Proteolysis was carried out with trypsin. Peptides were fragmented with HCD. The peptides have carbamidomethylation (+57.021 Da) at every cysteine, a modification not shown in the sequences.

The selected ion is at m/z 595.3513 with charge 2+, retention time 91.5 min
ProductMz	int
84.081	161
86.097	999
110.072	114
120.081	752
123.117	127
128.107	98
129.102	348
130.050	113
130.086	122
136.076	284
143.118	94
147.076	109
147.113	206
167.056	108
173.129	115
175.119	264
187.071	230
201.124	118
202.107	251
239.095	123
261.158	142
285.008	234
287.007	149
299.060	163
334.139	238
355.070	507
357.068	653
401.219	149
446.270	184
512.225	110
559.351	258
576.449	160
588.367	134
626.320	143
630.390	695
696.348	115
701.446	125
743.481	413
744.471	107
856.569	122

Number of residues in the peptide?
Peptide length = 11 residues.

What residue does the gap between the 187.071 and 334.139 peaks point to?
The spacing of 147.068 matches phenylalanine (F), whose residue mass is 147.068.

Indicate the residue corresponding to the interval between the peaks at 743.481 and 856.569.
The residue mass of leucine or isoleucine (L/I) is 113.084, which matches the gap of 113.088.

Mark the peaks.
86.10: Imm-L/I
120.08: Imm-F
175.12: y1
187.07: b2
261.16: internal FL
334.14: b3
446.27: y4
559.35: y5
630.39: y6
743.48: y7
856.57: y8

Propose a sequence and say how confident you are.
EGFLLALTLGR (99%)

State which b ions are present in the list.
b2 and b3.

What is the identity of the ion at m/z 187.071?
The ion b2 accounts for m/z 187.071: the first 2 residues (EG), charge 1+.

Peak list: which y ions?
y1, y4, y5, y6, y7 and y8.